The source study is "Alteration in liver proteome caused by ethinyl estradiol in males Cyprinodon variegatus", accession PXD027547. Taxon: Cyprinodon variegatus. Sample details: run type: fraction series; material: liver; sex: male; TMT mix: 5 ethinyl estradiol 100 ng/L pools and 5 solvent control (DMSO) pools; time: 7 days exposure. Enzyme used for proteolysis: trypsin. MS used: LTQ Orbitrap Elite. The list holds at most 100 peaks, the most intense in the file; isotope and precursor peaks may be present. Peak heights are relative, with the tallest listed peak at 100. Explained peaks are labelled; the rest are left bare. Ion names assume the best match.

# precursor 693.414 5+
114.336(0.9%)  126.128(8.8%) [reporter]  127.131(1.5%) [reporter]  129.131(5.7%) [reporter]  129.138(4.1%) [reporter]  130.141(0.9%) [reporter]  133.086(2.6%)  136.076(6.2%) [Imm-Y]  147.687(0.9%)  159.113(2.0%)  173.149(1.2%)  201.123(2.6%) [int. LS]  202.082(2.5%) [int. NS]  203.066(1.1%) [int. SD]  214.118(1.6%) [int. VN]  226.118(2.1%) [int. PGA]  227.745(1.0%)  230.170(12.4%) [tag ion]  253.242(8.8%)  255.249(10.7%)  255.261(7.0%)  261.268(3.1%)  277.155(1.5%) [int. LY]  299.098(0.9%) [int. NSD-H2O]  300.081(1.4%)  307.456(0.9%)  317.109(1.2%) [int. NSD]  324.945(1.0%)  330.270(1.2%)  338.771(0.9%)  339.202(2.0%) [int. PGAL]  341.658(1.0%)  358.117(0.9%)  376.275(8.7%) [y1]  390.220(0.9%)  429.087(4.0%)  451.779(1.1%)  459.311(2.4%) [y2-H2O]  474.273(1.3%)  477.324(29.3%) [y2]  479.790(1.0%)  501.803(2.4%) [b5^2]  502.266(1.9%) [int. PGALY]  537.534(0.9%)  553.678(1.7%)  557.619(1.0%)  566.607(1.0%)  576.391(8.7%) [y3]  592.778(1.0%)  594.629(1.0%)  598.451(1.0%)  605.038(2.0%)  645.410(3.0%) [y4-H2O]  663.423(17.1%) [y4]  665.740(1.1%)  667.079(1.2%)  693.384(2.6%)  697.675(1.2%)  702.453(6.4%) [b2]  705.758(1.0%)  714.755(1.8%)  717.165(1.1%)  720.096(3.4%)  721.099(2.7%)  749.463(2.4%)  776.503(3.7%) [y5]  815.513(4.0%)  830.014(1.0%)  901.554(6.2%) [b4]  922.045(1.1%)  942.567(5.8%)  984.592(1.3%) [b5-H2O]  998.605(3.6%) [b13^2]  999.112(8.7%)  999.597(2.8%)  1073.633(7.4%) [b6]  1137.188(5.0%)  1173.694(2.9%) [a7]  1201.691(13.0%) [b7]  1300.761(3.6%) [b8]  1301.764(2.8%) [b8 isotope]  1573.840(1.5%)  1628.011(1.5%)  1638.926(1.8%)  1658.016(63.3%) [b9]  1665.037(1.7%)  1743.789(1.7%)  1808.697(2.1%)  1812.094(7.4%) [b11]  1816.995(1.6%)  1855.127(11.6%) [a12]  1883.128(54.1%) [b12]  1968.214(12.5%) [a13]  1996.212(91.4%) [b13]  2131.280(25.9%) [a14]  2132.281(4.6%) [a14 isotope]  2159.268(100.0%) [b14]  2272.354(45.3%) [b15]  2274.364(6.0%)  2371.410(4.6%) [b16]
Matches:
1. [TMT6plex]-K[TMT6plex]DAQTAQVK[TMT6plex]PGALYLVNSDLSVTK[TMT6plex]: very strong, 99%
Molecular formula: C144[13C]16H268N34[15N]4O45
Intensity explained: 82%
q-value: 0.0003
Observed mass: 3462.034 Da
Order not shown by the fragments: K1-D2, A3-Q4, P10-G11, N17-D19